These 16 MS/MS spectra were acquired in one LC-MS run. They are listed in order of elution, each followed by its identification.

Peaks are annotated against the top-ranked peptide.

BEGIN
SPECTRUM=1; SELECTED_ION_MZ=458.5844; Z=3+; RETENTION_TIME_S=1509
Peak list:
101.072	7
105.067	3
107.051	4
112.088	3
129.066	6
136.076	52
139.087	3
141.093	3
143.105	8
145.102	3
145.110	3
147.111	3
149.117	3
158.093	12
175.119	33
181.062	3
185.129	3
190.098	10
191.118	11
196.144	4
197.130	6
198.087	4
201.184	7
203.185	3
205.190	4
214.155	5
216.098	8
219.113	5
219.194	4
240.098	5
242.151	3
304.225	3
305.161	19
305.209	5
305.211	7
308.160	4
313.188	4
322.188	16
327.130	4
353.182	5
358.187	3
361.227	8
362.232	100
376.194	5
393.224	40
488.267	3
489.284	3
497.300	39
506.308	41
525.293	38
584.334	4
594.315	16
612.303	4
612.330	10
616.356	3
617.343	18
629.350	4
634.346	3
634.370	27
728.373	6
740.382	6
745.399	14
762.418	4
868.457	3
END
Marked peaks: 362.232 [b1], 136.076 [imm(Y)], 506.308 [y4], 393.224 [y3], 497.300 [a2], 525.293 [b2], 175.119 [y1], 634.370 [y5], 305.161 [y2-NH3], 617.343 [y5-NH3], 322.188 [y2], 594.315 [b3-H2O], 745.399 [y6-NH3], 158.093 [y1-NH3], 191.118 [AF-CO internal], 612.330 [b3], 216.098 [SQ internal], 305.211 [whole tag], 101.072 [imm(Q)], 740.382 [b4], 376.194 [y3-NH3], 219.113 [AF internal], 214.155 [QL-CO internal], 198.087 [SQ-H2O internal], 762.418 [y6], 313.188 [QLA internal], 584.334 [a3], 242.151 [QL internal], 489.284 [y4-NH3], 112.088 [imm(R-NH3)], 185.129 [LA internal], 868.457 [b5]
Proposed peptide: (+304.21)-GYSQQLAFR (confidence 99%)
Calculated mass: 1372.7406 Da; Order taken from the database: none

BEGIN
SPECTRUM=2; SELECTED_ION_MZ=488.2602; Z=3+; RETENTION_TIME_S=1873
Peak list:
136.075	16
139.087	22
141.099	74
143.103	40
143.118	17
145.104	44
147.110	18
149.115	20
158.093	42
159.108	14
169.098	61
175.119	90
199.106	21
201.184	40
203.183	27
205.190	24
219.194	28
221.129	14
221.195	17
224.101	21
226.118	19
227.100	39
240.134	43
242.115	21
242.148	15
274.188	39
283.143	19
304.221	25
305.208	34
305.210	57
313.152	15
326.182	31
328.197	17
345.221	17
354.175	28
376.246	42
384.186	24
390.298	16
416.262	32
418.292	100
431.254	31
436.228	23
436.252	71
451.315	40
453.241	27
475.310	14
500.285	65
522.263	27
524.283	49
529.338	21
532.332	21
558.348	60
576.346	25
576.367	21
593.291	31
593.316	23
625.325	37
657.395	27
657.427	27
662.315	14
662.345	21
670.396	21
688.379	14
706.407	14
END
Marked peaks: 175.119 [y1], 436.252 [b1], 500.285 [y4], 158.093 [y1-NH3], 274.188 [y2], 670.396 [y6], 662.345 [b3]
Proposed peptide: (+304.21)-MPEMAVPEVR (confidence 98%)
Calculated mass: 1461.7627 Da; Order taken from the database: P2-E3, A5-V6, P7-E8

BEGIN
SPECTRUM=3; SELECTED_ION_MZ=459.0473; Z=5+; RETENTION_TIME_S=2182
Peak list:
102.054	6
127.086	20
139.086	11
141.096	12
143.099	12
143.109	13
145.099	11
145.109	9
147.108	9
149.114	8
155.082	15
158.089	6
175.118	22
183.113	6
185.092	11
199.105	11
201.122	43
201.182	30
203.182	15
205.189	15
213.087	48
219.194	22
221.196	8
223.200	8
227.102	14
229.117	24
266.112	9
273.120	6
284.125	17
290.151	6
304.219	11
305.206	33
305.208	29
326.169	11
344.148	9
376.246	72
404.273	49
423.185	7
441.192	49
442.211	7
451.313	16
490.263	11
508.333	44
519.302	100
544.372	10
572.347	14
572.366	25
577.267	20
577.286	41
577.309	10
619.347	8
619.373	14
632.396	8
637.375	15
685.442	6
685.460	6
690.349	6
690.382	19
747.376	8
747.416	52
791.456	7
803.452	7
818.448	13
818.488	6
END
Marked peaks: 519.302 [b2], 747.416 [b4], 404.273 [b1], 441.192 [PDLD internal], 508.333 [y2], 305.208 [whole tag], 451.313 [y1], 637.375 [y3], 619.373 [y3-H2O], 818.448 [b5], 326.169 [PDL internal], 791.456 [y5], 102.054 [imm(E)]
Proposed peptide: (+304.21)-VDIDAPDLDIEGPEGK(+304.21) (confidence 99%)
Calculated mass: 2290.2154 Da; Order taken from the database: I3-D4, P6-E11, G12-P13

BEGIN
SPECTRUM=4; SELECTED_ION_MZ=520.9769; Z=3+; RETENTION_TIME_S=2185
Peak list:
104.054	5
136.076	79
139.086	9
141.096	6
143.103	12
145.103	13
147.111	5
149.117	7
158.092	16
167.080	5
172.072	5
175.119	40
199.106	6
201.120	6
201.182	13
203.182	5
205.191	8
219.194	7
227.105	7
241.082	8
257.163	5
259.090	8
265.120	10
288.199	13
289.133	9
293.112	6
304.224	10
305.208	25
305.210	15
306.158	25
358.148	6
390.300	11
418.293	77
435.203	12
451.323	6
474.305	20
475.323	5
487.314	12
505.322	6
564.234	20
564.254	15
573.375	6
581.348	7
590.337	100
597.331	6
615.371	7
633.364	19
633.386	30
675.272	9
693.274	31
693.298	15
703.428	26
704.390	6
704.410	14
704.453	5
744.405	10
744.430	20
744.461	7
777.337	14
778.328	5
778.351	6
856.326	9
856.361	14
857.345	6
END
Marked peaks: 418.293 [b1], 175.119 [y1], 633.386 [b3], 474.305 [y4], 744.430 [y7], 158.092 [y1-NH3], 305.210 [whole tag], 487.314 [b2-H2O], 390.300 [a1], 615.371 [b3-H2O], 505.322 [b2], 573.375 [y5], 257.163 [y2-NH3]
Proposed peptide: (+304.21)-LSQALGNVTVVR (confidence 90%)
Calculated mass: 1559.9302 Da; Order taken from the database: A4-L5, G6-N7, T9-V11

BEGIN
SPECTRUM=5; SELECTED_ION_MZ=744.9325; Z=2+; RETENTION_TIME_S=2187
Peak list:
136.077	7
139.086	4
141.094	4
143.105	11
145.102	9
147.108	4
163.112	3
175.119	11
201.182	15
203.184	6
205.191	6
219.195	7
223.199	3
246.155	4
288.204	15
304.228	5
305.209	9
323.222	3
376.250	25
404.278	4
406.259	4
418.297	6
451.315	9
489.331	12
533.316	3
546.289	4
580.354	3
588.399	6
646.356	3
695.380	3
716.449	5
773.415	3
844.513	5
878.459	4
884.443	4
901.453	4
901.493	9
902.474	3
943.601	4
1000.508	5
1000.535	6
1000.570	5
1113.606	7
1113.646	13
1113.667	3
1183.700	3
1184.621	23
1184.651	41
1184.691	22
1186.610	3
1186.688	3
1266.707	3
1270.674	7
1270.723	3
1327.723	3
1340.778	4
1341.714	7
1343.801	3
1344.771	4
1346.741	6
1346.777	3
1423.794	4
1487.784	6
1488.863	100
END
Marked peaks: 1488.863 [prec], 1184.651 [b8-NH3], 376.250 [b1], 288.204 [y2], 1113.646 [y9], 489.331 [b2], 175.119 [y1], 1000.535 [y8], 588.399 [b3], 844.513 [b5], 716.449 [b4], 546.289 [y4], 884.443 [y7-NH3], 943.601 [b6], 773.415 [y6]
Proposed peptide: (+304.21)-ALVQQVEELR (confidence 99%)
Calculated mass: 1487.8614 Da; Order taken from the database: none

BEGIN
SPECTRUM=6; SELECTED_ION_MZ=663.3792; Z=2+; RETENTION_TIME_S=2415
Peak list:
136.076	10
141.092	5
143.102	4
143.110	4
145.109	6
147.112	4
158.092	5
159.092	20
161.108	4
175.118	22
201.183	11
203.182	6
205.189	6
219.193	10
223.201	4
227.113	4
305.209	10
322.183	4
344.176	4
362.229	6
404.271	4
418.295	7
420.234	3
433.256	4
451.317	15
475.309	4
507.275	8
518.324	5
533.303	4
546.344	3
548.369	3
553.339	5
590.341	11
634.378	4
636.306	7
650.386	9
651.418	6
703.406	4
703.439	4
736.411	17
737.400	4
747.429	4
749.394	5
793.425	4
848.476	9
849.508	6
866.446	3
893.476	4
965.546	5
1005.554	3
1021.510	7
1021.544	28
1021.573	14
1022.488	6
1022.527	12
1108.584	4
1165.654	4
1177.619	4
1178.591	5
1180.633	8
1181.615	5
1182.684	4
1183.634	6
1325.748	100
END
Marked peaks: 1325.748 [prec], 175.118 [y1], 159.092 [imm(W)], 736.411 [y5], 590.341 [b3], 136.076 [imm(Y)], 305.209 [whole tag], 848.476 [b5-H2O], 362.229 [b1], 965.546 [b6], 158.092 [y1-NH3], 475.309 [b2], 703.439 [b4], 344.176 [y2-NH3]
Proposed peptide: (+304.21)-GLDIYVWR (confidence 90%)
Calculated mass: 1324.7446 Da; Order taken from the database: Y5-V6

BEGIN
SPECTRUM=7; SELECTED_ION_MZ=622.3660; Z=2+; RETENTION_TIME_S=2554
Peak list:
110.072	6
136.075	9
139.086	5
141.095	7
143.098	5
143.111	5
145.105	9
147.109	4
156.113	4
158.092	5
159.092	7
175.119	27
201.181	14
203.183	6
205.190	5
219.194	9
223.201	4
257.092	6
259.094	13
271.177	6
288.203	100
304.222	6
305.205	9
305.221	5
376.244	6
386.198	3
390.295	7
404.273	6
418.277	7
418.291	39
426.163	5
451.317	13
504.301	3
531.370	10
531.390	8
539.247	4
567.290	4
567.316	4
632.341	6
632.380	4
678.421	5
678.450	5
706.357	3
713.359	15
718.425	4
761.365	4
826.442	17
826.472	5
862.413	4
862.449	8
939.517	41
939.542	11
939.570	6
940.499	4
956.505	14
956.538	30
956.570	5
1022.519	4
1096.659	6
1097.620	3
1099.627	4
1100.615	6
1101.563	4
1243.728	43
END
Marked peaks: 288.203 [y2], 1243.728 [prec], 418.291 [b1], 956.538 [b5], 175.119 [y1], 826.442 [y6], 713.359 [y5], 136.075 [imm(Y)], 531.390 [b2], 390.295 [a1], 271.177 [y2-NH3], 158.092 [y1-NH3], 426.163 [FYD internal], 678.450 [b3], 539.247 [IFYD internal], 386.198 [y3-NH3]
Proposed peptide: (+304.21)-LIFYDLR (confidence 85%) or (+304.21)-LLFYDIR (confidence 5%)
The sequence fits with Ile and with Leu.
Calculated mass: 1242.7279 Da; Order taken from the database: Y4-D5

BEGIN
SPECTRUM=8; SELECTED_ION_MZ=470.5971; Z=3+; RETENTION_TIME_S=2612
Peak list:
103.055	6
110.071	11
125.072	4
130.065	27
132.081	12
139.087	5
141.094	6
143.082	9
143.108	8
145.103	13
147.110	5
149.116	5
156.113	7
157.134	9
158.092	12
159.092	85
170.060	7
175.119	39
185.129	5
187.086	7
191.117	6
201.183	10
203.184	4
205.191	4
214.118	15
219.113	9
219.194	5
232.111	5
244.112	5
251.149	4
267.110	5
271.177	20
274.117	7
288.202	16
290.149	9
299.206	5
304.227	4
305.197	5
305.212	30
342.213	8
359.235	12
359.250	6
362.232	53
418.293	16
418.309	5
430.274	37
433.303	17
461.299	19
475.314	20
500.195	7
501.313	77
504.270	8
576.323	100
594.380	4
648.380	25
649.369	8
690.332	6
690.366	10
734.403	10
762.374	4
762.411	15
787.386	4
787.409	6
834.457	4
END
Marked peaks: 576.323 [b3], 159.092 [imm(W)], 501.313 [y5], 362.232 [b1], 175.119 [y1], 430.274 [y4], 305.212 [whole tag], 648.380 [y6], 271.177 [y2-NH3], 461.299 [b2], 433.303 [a2], 288.202 [y2], 762.411 [b4], 214.118 [AAA internal], 359.235 [y3], 158.092 [y1-NH3], 157.134 [AI-CO internal], 290.149 [FAA internal], 219.113 [FA internal], 143.082 [AA internal], 342.213 [y3-NH3], 191.117 [FA-CO internal], 185.129 [AI internal], 834.457 [y7]
Proposed peptide: (+304.21)-GVDWFAAAIR (confidence 99%)
Calculated mass: 1408.7770 Da; Order taken from the database: none

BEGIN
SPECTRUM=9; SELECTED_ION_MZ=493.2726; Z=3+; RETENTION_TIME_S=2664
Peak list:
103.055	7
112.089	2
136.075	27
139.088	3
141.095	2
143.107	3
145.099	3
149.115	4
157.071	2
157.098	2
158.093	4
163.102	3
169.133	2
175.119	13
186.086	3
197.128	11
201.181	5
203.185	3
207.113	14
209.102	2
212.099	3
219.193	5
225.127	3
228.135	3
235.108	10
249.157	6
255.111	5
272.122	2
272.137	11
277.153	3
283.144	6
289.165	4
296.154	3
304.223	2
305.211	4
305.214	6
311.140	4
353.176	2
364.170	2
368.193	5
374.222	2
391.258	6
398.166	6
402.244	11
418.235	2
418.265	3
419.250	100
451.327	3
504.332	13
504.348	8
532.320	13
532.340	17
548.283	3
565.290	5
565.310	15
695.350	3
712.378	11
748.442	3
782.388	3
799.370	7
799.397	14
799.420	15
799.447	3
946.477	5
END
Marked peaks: 419.250 [b1], 136.075 [imm(Y)], 532.340 [b2], 565.310 [y4], 799.420 [y6], 207.113 [FS-CO internal], 175.119 [y1], 402.244 [y3], 712.378 [y5], 272.137 [y2-NH3], 235.108 [FS internal], 504.348 [a2], 391.258 [a1], 283.144 [FY-CO internal], 305.214 [whole tag], 946.477 [y7], 158.093 [y1-NH3], 289.165 [y2], 311.140 [FY internal], 548.283 [y4-NH3], 228.135 [LN internal], 277.153 [YL internal], 695.350 [y5-NH3], 782.388 [y6-NH3]
Proposed peptide: (+304.21)-NIFSFYLNR (confidence 99%)
Calculated mass: 1476.8032 Da; Order taken from the database: none

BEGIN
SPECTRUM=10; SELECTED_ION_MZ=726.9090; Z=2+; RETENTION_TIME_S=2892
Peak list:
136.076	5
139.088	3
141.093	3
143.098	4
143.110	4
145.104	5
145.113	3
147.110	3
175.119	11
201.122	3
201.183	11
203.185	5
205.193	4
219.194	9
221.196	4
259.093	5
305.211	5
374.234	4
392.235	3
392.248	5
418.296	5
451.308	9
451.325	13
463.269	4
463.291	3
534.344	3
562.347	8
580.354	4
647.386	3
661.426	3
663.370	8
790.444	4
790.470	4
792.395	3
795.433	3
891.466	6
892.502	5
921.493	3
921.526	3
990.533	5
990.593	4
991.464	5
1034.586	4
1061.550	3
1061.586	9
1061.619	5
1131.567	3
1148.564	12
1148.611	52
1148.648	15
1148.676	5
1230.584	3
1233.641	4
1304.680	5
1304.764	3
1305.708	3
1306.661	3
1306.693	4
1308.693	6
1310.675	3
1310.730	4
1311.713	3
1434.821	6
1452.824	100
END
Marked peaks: 1452.824 [prec], 175.119 [y1], 1061.586 [y9], 663.370 [y5], 562.347 [b3], 891.466 [y7], 305.211 [whole tag], 392.248 [b1], 990.533 [y8], 790.470 [b5], 1034.586 [b7], 661.426 [b4], 792.395 [y6], 921.493 [b6]
Proposed peptide: (+304.21)-SAVVEMLIMR (confidence 99%)
Calculated mass: 1451.8147 Da; Order taken from the database: I8-M9

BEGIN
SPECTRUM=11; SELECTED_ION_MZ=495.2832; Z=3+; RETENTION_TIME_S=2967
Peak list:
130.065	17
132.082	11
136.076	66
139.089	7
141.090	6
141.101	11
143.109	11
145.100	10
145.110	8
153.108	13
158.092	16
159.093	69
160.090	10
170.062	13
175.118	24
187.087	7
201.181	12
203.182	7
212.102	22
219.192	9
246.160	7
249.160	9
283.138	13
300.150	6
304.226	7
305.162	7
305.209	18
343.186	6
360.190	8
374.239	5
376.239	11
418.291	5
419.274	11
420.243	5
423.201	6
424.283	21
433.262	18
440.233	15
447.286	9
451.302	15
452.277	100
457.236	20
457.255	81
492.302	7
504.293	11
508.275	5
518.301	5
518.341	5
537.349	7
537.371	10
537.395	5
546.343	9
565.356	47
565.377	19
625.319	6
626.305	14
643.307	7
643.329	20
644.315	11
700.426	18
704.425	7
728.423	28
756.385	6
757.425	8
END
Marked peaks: 452.277 [b1], 457.255 [y4], 159.093 [imm(W)], 136.076 [imm(Y)], 565.356 [b2], 728.423 [b3], 175.118 [y1], 212.102 [PN internal], 424.283 [a1], 643.329 [y5], 305.209 [whole tag], 700.426 [a3], 158.092 [y1-NH3], 440.233 [y4-NH3], 626.305 [y5-NH3], 283.138 [PNA internal], 537.371 [a2], 360.190 [y3], 246.160 [y2], 508.275 [y8-NH3^2]
Proposed peptide: (+304.21)-FLYLWPNAR (confidence 90%)
Calculated mass: 1482.8290 Da; Order taken from the database: none

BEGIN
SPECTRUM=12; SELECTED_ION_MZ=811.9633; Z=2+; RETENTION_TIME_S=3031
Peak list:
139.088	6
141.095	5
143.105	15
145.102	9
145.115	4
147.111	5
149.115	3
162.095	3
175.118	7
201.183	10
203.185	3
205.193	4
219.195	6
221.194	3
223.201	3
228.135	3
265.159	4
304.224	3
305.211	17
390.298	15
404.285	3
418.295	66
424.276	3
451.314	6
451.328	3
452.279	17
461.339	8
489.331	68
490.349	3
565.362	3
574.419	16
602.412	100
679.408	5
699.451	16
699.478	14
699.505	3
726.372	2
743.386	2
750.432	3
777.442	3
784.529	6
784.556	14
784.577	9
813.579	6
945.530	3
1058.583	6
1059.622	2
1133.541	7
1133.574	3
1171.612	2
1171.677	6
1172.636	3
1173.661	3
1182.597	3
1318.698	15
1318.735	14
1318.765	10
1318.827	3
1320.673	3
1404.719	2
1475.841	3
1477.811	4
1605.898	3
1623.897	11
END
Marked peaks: 452.279 [b1], 305.211 [whole tag], 1318.698 [b9-NH3], 175.118 [y1], 1171.677 [y10], 1058.583 [y9], 679.408 [b3], 565.362 [b2], 750.432 [b4], 743.386 [y6-NH3]
Proposed peptide: (+304.21)-FLNALNLNMIR (confidence 90%)
Calculated mass: 1621.9281 Da; Order taken from the database: L5-I10

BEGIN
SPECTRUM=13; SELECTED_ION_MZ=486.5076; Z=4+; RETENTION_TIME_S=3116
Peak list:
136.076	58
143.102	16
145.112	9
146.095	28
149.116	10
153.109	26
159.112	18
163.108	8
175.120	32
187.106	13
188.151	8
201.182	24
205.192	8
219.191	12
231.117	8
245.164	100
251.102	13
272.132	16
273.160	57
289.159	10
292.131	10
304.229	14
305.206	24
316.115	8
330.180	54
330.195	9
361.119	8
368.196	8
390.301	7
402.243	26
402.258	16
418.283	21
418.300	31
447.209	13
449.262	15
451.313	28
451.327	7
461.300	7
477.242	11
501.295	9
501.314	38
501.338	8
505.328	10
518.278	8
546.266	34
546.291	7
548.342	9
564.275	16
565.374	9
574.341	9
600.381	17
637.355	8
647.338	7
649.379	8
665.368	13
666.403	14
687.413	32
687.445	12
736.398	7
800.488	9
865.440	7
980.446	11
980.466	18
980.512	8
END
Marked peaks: 136.076 [imm(Y)], 501.314 [y4], 175.120 [y1], 687.413 [y6], 418.300 [b1], 402.243 [y3], 980.466 [b6], 600.381 [y5], 272.132 [y2-NH3], 665.368 [b3], 505.328 [b2], 289.159 [y2], 800.488 [y7], 316.115 [AED internal], 361.119 [C(+57.02)AE internal], 637.355 [a3], 390.301 [a1], 736.398 [b4], 865.440 [b5], 647.338 [b3-H2O]
Proposed peptide: (+304.21)-LSC(+57.02)AEDYLSVVLNR (confidence 99%)
Calculated mass: 1942.0137 Da; Order taken from the database: none

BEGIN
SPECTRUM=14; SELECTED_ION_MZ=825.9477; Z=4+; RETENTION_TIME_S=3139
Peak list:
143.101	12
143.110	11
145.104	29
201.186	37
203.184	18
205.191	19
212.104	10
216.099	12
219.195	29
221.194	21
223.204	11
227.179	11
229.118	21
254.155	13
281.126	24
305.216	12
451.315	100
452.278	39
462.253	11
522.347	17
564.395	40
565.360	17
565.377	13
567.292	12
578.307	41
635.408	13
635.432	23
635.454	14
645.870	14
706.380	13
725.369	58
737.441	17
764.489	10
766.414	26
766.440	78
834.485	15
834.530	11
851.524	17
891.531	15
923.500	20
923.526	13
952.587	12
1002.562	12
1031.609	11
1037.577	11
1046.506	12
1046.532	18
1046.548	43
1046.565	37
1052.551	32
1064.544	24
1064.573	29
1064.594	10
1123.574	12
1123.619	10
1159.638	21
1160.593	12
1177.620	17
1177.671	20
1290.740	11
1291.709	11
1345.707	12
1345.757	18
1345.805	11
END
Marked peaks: 451.315 [y1], 766.440 [b4], 564.395 [y2], 452.278 [b1], 1046.565 [b7-H2O], 1064.573 [b7], 635.432 [y3], 1159.638 [b8-H2O], 1177.671 [b8], 851.524 [y5], 565.360 [b2], 834.485 [y5-NH3], 1290.740 [b9], 764.489 [y4]
Proposed peptide: (+304.21)-FISNPNSIILAVTAANTDMATSEALK(+304.21) (confidence 90%)
Calculated mass: 3299.7897 Da; Order taken from the database: S3-N4, P5-S7, L10-T21

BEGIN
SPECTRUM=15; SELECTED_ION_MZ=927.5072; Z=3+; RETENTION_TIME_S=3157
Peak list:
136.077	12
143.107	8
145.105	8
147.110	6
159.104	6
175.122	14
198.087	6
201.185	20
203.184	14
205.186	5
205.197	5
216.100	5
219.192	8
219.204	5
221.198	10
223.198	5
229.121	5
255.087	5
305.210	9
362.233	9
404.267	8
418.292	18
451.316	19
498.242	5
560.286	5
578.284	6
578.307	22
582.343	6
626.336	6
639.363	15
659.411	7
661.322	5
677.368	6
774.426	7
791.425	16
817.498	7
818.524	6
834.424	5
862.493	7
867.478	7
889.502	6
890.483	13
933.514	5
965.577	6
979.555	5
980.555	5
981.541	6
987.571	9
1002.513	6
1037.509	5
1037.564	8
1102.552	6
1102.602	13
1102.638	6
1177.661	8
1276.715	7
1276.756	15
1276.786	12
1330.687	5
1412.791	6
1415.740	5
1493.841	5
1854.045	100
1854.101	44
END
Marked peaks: 451.316 [y1], 418.292 [b1], 1102.602 [b8], 305.210 [whole tag], 987.571 [b7], 774.426 [y11-H2O^2], 867.478 [y5], 1412.791 [b11-H2O], 980.555 [y6]
Proposed peptide: (+304.21)-IIQGDGVDINTLQEIVEGMK(+304.21) (confidence 90%)
Calculated mass: 2779.5251 Da; Order taken from the database: I2-V7, I9-E14, V16-M19

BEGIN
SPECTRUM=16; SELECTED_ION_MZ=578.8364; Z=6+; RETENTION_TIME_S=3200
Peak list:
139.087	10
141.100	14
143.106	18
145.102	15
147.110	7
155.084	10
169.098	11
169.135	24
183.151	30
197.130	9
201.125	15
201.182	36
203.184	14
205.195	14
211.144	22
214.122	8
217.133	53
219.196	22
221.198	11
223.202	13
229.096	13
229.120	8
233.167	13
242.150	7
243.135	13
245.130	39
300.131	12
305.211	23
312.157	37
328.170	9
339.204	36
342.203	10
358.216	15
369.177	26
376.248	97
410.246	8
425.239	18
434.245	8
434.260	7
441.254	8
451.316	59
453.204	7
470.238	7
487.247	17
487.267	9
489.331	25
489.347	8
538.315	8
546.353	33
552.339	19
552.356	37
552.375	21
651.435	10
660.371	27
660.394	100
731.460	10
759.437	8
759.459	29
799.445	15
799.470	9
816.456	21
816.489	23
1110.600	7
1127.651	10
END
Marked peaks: 660.394 [b4], 376.248 [b1], 451.316 [y1], 546.353 [b3], 759.459 [b5], 369.177 [GPVD internal], 489.331 [b2], 816.489 [b6], 305.211 [whole tag], 552.375 [y2], 425.239 [PVDL internal], 300.131 [NNA internal], 342.203 [DLL internal], 651.435 [y3], 1127.651 [b9], 799.470 [b6-NH3], 1110.600 [b9-NH3], 242.150 [AAV internal]
Proposed peptide: (+304.21)-ALGNVGPVDLLVNNAAVAPLQPFLEVTK(+304.21) (confidence 90%)
Calculated mass: 3467.0013 Da; Order taken from the database: P7-D9, L10-E25

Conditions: The specimen is from Felis catus. Sample conditions: time: 7 days post-infection. Enzyme: trypsin. The peptides were measured on TripleTOF 5600.